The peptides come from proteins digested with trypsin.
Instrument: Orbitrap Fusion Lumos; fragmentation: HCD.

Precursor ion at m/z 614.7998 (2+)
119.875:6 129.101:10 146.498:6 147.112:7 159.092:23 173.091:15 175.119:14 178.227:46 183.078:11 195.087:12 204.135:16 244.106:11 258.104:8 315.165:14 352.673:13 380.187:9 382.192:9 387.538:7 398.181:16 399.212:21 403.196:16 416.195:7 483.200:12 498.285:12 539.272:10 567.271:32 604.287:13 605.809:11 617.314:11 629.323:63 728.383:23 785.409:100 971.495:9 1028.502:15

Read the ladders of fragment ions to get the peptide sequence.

The precursor's neutral mass is 1227.585 Da, given m/z 614.7998 and charge 2+.

We read the y series from the C-terminus, starting from water plus a proton (19.018):
y1 175.119: +156.101 = R
y3 399.212: +224.093 = possibly H + S
y4 498.285: +99.073 = V
y5 629.323: +131.038 = M
y6 728.383: +99.060 = V
y7 785.409: +57.026 = G
y8 971.495: +186.086 = W
y9 1028.502: +57.007 = G
Last y -> MH+ (whole peptide): 200.09 = possibly A + E

Combined: [200.09 Da]GWGVMV[224.093 Da]R. These steps give only the mass of each gap.

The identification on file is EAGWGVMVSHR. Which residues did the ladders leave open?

The gap of 200.09 is EA, calculated 200.080.
The gap of 224.093 is SH, calculated 224.091.
The whole peptide comes to 1227.582 Da, against 1227.585 measured.

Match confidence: firm
Peak identities: 785.409 [y7]; 629.323 [y5]; 159.092 [imm. W]; 728.383 [y6]; 399.212 [y3]; 173.091 [a2]; 1028.502 [y9]; 175.119 [y1]; 315.165 [y5^2+]; 498.285 [y4]; 483.200 [b5-18]; 183.078 [b2-18]; 971.495 [y8]; 258.104 [b3]